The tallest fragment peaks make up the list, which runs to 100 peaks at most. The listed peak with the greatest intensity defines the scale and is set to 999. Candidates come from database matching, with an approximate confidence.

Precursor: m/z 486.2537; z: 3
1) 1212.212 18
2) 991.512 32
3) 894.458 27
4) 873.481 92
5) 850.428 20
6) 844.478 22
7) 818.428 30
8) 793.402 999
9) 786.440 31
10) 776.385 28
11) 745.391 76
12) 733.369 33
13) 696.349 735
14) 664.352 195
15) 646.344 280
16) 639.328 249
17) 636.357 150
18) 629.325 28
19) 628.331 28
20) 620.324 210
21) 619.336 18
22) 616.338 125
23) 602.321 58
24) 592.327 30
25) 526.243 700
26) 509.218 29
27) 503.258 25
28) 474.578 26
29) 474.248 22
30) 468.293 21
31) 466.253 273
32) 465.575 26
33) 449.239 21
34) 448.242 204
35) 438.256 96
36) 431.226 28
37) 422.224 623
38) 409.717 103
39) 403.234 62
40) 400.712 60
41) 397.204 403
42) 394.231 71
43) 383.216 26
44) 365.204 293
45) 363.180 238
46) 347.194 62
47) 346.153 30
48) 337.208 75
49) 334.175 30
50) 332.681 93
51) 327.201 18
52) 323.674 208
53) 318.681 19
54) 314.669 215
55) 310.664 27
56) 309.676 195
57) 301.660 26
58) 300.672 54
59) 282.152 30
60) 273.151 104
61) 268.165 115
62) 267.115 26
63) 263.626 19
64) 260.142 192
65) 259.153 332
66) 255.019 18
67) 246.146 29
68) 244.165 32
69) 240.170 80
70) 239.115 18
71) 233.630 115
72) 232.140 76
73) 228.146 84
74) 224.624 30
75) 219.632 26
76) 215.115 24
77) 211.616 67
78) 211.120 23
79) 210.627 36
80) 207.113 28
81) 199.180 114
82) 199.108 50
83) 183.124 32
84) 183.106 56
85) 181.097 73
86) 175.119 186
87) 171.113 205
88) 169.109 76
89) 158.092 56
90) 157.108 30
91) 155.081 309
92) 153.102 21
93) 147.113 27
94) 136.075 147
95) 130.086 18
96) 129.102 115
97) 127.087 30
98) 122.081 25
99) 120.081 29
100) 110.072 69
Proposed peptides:
#1 RAHTPTPGIYMGR 99%
Chemical formula: C63H101N21O17S; Calculated mass: 1455.7405 Da; Protein: Transformer-2 protein homolog alpha (TRA2A, Q13595); Precursor neutral mass: 1455.739 Da; Residues the ladder does not order: R1-A2
Explained peaks: y1 = 175.119 | y2 = 232.140 | y3 = 363.180 | y4 = 526.243 | y4(2+) = 263.626 | y5 = 639.328 | y6 = 696.349 | y7 = 793.402 | y7(2+) = 397.204 | y8 = 894.458 | y9 = 991.512 | b2 = 228.146 | b3 = 365.204 | b3(2+) = 183.106 | b4 = 466.253 | b4(2+) = 233.630 | b6 = 664.352 | b6(2+) = 332.681 | b8 = 818.428 | b8(2+) = 409.717 | y1-H2O = 157.108 | y1-NH3 = 158.092 | y2-NH3 = 215.115 | y3-NH3 = 346.153 | y4-NH3 = 509.218 | b2-NH3 = 211.120 | b3-H2O = 347.194 | b4-H2O = 448.242 | b4-H2O(2+) = 224.624 | b5-H2O(2+) = 273.151 | b6-H2O = 646.344 | b6-H2O(2+) = 323.674 | b8-H2O(2+) = 400.712 | a3 = 337.208 | a4 = 438.256 | a6 = 636.357 | PG-CO internal = 127.087 | PG internal = 155.081 | GI internal = 171.113 | TP-H2O internal = 181.097 | TP internal = 199.108 | HT internal = 239.115 | PGI internal = 268.165 | GIY internal = 334.175 | PGIY internal = 431.226 | PTPGIY internal = 629.325 | imm(H) = 110.072 | imm(Y) = 136.075

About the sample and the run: The analysed material came from Homo sapiens. Protease: trypsin. Ions fragmented via HCD.